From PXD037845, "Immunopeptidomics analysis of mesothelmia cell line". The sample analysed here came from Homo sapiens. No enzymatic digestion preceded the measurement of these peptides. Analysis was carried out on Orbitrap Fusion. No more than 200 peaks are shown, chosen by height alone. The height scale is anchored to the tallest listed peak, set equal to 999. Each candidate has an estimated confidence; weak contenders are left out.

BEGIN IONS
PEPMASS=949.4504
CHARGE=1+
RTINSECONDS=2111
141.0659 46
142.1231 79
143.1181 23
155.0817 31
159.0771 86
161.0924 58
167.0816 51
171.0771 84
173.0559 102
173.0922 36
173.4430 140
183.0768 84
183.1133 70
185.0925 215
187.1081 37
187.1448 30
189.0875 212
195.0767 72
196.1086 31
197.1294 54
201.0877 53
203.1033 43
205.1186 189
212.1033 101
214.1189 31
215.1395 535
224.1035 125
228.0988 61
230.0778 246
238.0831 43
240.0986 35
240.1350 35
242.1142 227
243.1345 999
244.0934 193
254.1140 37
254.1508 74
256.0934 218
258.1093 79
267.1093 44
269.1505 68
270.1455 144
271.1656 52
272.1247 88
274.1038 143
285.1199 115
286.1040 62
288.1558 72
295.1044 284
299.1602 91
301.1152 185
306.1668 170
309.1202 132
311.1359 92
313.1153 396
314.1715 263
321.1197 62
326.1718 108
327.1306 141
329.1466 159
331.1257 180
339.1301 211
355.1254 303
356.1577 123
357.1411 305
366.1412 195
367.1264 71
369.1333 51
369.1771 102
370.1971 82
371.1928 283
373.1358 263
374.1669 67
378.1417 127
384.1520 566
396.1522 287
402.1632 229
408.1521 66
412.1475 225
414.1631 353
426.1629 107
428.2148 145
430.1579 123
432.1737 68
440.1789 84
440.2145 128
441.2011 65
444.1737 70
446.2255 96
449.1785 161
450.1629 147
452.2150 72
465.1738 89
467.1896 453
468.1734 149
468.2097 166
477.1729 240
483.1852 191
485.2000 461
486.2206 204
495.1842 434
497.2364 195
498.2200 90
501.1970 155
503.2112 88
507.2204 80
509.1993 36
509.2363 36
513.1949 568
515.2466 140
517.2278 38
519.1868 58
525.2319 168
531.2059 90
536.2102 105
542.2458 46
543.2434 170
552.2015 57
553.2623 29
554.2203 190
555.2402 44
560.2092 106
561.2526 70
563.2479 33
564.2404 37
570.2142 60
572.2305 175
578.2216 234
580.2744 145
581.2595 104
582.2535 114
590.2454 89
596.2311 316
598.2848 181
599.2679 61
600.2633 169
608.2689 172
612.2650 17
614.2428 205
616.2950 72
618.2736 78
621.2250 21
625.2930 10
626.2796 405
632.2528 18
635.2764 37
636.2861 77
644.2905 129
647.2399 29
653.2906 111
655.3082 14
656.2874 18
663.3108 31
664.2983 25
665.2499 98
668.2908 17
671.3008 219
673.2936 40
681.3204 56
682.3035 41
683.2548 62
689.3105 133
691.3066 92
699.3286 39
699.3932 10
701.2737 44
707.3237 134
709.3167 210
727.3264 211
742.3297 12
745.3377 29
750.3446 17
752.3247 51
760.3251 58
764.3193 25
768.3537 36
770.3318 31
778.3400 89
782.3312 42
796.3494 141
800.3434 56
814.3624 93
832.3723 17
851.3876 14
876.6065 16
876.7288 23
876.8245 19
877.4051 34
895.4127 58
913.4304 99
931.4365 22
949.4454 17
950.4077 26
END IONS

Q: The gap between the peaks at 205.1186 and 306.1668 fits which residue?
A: The gap is 101.0482, which matches threonine (T), residue mass 101.0477.

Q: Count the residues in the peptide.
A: Residue count: 10.

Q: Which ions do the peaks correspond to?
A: y2 205.1186, y3 306.1668, y7 636.2861, y8 707.3237, b2 243.1345, b3 314.1715, b4 371.1928, b5 486.2206, b6 543.2434, b7 644.2905, b8 745.3377, b9 832.3723, y2-H2O 187.1081, y3-H2O 288.1558, y5-H2O 446.2255, y6-H2O 561.2526, y7-H2O 618.2736, y8-H2O 689.3105, b5-H2O 468.2097, b6-H2O 525.2319, b7-H2O 626.2796, b8-H2O 727.3264, b9-H2O 814.3624, a2 215.1395, a6 515.2466, a7 616.2950, precursor-H2O 931.4365, precursor 949.4454, int. GDG 230.0778, int. EAG-H2O 240.0986, int. AGD 244.0934, int. DGT-H2O 256.0934, int. EAG 258.1093, int. DGT 274.1038, int. AGDG 301.1152, int. GDGT 331.1257, int. EAGD 373.1358

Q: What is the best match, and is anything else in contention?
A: IEAGDGTTSV (confidence 99%)

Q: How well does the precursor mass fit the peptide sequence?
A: The error is +3.3 ppm relative to the theoretical m/z of 949.4473.

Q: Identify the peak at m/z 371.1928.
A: m/z 371.1928 corresponds to b4, i.e. the first 4 residues (IEAG), charge 1+.

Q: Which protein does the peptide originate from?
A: T-complex protein 1 subunit delta (CCT4, P50991), residues 100 to 109.